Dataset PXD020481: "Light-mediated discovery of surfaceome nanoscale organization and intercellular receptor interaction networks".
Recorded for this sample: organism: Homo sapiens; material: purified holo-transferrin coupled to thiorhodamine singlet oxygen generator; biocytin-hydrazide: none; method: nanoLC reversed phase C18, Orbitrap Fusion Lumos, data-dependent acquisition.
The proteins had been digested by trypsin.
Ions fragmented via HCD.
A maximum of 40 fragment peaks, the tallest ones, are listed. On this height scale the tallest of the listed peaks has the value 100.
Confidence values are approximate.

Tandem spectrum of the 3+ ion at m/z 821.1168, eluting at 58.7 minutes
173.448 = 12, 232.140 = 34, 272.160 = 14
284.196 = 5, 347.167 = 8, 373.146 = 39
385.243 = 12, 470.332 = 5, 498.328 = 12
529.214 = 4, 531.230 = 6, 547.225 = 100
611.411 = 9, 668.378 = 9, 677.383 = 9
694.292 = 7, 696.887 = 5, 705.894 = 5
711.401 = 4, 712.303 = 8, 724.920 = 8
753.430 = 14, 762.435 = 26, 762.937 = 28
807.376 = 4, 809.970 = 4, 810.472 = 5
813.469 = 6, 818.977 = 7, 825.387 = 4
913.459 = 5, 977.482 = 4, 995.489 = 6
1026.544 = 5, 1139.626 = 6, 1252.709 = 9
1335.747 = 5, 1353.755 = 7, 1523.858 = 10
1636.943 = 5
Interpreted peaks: 232.14 -> y2 | 347.17 -> y3 | 712.30 -> y5 | 825.39 -> y6 | 995.49 -> y8 | 272.16 -> b3 | 385.24 -> b4 | 498.33 -> b5 | 611.41 -> b6 | 813.47 -> b8 | 1252.71 -> b12 | 1353.76 -> b13 | 677.38 -> b13^2 | 1523.86 -> b15 | 762.44 -> b15^2 | 1636.94 -> b16 | 818.98 -> b16^2 | 547.23 -> y4-H2O | 694.29 -> y5-H2O | 807.38 -> y6-H2O | 977.48 -> y8-H2O | 1335.75 -> b13-H2O | 668.38 -> b13-H2O^2 | 724.92 -> b14-H2O^2 | 753.43 -> b15-H2O^2 | 809.97 -> b16-H2O^2 | 470.33 -> a5 | 284.20 -> internal GLL | 762.94 -> b15^2 iso1 | 810.47 -> b16-H2O^2 iso1
Leading candidate: TGLLLLSDPDKVTIGLLFW[+31.9898]DGR
Confidence: 0.90
Elemental formula: C113H181N27O34
Precursor error: +0.9 ppm
Matched intensity: 81%
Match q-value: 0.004
Source protein: Inter-alpha-trypsin inhibitor heavy chain H4 (ITIH4, Q14624)
Protein positions: 832-853
Order not fixed by the main ion series: T1-L3, S7-D8, P9-V12, F18-W19, G21-R22